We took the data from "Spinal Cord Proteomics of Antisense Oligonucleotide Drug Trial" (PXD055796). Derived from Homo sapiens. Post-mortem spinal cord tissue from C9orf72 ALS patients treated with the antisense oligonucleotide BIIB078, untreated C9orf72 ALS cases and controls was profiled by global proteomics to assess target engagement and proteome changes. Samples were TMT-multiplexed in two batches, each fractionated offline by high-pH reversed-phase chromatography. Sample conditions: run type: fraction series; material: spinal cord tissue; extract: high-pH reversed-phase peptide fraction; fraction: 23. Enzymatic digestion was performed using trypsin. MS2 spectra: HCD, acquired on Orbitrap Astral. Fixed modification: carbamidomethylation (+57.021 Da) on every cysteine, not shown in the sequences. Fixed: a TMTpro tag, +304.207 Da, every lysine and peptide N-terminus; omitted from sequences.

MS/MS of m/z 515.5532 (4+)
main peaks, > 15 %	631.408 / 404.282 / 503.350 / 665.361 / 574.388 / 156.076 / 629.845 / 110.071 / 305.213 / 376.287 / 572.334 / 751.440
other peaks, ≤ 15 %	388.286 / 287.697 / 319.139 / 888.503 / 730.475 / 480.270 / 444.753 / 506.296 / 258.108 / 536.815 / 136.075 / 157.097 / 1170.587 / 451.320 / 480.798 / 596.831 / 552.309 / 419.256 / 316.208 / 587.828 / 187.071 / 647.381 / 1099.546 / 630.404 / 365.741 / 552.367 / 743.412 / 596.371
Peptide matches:
1) VVAGVAN(deam)ALAHKYH 0.99
PTMs: deamidation on N7 | Elemental formula: C82[13C]14H153N21[15N]4O24 | Calculated mass: 2058.1871 Da | Precursor mass error: -1.7 ppm | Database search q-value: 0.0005 | Observed mass: 2058.184 Da
Matched peaks: y1 156.076, y2 319.139, y3 751.440, y4 888.503, y4^2 444.753, y5^2 480.270, y6^2 536.815, y7^2 572.334, y8^2 629.845, y9^2 665.361, y11^2 743.412, b1 404.282, b2 503.350, b3 574.388, b4 631.408, b5 730.475, a1 376.287, internal GV 157.097, internal AN(deam) 187.071, internal AN(deam)A 258.108, internal KY 596.371, imm H 110.071, imm Y 136.075, whole tag 305.213